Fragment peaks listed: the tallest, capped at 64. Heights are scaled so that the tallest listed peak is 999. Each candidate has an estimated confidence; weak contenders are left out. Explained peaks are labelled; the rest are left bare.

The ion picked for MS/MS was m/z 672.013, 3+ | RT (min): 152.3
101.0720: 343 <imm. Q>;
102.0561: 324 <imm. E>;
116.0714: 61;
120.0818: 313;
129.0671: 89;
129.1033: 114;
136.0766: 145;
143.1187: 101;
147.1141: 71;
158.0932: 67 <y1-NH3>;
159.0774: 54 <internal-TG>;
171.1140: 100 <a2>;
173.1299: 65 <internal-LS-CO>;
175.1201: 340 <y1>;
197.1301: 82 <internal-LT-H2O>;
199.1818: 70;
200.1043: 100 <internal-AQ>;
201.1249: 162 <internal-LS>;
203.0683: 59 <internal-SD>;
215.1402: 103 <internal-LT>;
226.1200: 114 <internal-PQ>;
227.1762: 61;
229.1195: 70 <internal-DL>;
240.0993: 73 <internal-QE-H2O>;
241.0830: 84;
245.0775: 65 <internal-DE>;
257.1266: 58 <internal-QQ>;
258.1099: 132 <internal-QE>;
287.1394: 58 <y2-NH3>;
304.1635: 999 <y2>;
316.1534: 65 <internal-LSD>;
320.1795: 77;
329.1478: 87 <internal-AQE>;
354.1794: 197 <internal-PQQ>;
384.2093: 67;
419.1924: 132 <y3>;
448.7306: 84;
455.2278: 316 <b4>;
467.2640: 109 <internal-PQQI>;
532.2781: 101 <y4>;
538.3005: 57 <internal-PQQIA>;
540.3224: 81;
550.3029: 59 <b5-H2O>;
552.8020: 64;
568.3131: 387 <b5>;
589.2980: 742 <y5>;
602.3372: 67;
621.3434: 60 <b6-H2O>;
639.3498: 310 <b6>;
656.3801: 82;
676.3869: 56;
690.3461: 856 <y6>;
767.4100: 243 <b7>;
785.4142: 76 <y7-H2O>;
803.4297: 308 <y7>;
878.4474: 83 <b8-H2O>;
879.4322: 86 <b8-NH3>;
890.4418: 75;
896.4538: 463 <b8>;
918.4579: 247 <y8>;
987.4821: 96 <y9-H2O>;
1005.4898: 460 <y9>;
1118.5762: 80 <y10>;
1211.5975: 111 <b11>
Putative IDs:
1) TPQQIAQELSDLTGLDER (confidence 0.98)
Chemical formula: C84H140N24O33
Explained intensity: 84%
Cleavages seen: 14 of 17
Source protein: Small ribosomal subunit protein uS5m (CAALFM_C110470WA, A0A1D8PEV9)
Residues: 152-169
Organism: Candida albicans
Order taken from the database: T1-Q4

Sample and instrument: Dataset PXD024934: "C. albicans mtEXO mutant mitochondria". Taxonomy: Candida albicans. Sample details: material: isolated mitochondria; extract: FASP trypsin digest. Proteolysis: trypsin. The mass spectrometer used was LTQ Orbitrap Elite, with HCD as the fragmentation method.